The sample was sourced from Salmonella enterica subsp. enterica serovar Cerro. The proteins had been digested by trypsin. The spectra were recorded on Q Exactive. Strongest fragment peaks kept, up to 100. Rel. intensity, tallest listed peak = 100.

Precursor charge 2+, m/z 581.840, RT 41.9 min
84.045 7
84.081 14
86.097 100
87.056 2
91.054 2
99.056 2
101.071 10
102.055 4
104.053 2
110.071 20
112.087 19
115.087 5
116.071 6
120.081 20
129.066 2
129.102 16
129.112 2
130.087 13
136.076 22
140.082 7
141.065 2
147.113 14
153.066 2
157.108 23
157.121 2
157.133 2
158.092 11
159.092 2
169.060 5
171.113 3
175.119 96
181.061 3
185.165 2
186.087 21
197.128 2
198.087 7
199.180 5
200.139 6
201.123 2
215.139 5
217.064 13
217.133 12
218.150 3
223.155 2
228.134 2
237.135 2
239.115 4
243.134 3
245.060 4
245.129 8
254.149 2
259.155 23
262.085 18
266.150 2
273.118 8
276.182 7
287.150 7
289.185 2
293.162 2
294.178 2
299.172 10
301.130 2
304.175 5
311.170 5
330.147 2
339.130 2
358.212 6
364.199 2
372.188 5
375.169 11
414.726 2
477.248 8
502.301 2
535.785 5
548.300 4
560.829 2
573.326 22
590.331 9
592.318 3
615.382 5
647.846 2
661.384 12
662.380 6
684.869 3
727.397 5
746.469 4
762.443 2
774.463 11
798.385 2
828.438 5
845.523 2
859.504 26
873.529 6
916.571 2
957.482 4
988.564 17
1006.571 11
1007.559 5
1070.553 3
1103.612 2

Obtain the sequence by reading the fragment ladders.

With m/z 581.840 and charge 2+, the precursor has a neutral mass of 1161.665 Da.

With water plus a proton (19.018) as the starting point, the y ladder from the C-terminus reads:
y1 175.119: +156.101 = R
y(n) 502.301: +327.182 = a gap that this step does not resolve
y(n) 615.382: +113.081 = L/I
y(n) 762.443: +147.061 = F
y(n) 859.504: +97.061 = P
y(n) 1006.571: +147.067 = F
From: last y ion; to: whole peptide (MH+); difference: 156.10 = R

Reading from the N-terminal end, the b series starts at a proton (1.007):
b2 304.175: +303.168 = a gap (could be F + R, in either order)
b4 548.300: +244.125 = a gap (could be F + P, or L/I + M, in either order)
b5 661.384: +113.084 = L/I
b6 774.463: +113.079 = L/I
b7 873.529: +99.066 = V
b8 988.564: +115.035 = D
From the last b ion to the whole peptide (MH+ - H2O): 156.10 = R

Peptide: RFPFLLVDR | calculated mass: 1161.666 Da. The mass differences alone cannot distinguish L from I.

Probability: 99%
Fragment annotation: 86.097 immonium L/I | 112.087 immonium R-NH3 | 120.081 immonium F | 129.112 a1 | 157.108 y1-H2O | 158.092 y1-NH3 | 175.119 y1 | 217.133 FP-CO internal | 245.129 FP internal | 273.118 y2-NH3 | 276.182 a2 | 287.150 b2-NH3 | 304.175 b2 | 358.212 PFL internal | 372.188 y3-NH3 | 502.301 y4 | 548.300 b4 | 573.326 precursor-NH3 2+ | 615.382 y5 | 661.384 b5 | 746.469 a6 | 762.443 y6 | 774.463 b6 | 859.504 y7 | 873.529 b7 | 988.564 b8 | 1006.571 y8